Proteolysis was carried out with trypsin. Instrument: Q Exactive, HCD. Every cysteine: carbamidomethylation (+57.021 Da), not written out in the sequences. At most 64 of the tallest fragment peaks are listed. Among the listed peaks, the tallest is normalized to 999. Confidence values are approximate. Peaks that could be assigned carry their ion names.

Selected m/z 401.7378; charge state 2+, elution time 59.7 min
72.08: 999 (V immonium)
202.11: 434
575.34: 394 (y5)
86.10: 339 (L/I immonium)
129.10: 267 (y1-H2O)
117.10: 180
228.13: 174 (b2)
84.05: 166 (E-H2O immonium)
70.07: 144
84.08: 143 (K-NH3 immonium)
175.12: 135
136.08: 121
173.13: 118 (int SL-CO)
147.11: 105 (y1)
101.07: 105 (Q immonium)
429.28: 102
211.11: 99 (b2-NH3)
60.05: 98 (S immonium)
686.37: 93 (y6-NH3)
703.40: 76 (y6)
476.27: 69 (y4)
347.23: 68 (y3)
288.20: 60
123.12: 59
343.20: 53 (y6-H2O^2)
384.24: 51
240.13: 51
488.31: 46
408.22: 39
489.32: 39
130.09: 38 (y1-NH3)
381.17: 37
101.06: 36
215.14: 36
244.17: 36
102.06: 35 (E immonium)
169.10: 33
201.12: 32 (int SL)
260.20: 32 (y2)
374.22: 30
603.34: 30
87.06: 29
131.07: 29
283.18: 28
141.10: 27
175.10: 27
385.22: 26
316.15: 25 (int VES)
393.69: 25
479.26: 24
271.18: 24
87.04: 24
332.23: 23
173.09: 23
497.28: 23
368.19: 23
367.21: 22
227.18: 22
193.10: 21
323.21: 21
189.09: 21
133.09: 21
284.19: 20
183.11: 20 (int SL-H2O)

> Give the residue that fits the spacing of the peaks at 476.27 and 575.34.
Taking the difference yields 99.07, in agreement with valine (V), residue mass 99.07.

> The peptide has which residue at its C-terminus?
Lysine, symbol K.

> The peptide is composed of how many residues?
7 amino acid residues.

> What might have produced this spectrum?
- VQVESLK | confident, 99%

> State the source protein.
Eukaryotic translation initiation factor 3 subunit C (NIP1, P32497), residues 717 to 723.